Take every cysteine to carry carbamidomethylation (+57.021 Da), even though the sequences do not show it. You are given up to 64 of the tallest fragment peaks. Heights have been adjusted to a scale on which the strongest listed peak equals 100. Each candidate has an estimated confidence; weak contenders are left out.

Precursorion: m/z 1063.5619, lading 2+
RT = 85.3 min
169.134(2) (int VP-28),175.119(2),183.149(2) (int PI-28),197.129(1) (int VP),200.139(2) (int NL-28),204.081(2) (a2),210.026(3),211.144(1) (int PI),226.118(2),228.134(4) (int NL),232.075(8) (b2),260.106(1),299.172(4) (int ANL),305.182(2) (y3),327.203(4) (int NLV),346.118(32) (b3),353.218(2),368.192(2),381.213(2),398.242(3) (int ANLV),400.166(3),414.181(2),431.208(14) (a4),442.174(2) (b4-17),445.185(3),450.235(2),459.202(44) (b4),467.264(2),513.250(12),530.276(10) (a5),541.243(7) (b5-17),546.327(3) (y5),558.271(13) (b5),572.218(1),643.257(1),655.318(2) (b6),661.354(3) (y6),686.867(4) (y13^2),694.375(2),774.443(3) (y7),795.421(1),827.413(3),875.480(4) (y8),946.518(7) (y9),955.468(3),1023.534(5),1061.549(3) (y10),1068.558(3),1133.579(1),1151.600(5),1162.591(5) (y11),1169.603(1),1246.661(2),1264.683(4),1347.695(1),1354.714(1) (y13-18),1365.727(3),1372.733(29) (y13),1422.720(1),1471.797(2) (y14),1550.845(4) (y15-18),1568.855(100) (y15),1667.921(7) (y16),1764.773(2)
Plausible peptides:
#1 CANLVPVPITN(+0.98)ATLDQITGK - 99%
Mods: deamidation on N11
Elemental formula: C92H156N24O31S
Monoisotopic mass: 2125.1089 Da
Bonds covered: 14 of 19
Precursor neutral mass: 2125.109 Da
Order taken from the database: C1-A2, P8-I9, Q16-I17, T18-K20

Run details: The sample was obtained from Homo sapiens. Sample details: material: lung tissue; clinical group: adjacent non-malignant lung tissue; method: nanoLC-MS/MS, Q Exactive Plus, data-dependent, label-free. Tandem mass spectra were obtained by HCD.